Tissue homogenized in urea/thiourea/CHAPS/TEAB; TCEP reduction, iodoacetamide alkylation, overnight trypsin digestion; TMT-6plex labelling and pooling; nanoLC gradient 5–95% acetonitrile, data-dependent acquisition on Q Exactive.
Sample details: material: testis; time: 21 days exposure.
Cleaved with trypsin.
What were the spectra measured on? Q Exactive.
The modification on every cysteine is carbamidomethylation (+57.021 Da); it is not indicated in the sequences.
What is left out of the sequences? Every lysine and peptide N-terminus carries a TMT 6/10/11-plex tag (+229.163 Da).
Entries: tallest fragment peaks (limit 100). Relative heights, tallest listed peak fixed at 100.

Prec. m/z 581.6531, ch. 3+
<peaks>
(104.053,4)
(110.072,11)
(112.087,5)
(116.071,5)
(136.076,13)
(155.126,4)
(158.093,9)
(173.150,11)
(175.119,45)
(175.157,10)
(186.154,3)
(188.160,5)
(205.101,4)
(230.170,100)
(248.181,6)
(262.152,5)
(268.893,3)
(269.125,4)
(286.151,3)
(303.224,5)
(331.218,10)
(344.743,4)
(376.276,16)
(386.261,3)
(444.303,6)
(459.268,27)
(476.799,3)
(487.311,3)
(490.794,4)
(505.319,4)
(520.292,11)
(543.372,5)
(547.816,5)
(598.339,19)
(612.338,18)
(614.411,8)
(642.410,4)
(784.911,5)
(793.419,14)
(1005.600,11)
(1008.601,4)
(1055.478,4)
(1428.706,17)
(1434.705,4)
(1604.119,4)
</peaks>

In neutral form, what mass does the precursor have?
Subtract 1.00728 from the m/z and multiply the result by 3: 1741.937 Da.

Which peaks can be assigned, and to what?
104.053	M immonium
112.087	R-NH3 immonium
136.076	Y immonium
158.093	y1-NH3
175.119	y1
230.170	tag ion
303.224	a1
331.218	b1
344.743	b2²⁺
490.794	b4²⁺
520.292	y4
547.816	b5²⁺
612.338	b6²⁺
1055.478	y8

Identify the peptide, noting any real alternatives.
1) TKYENELTMR | 99%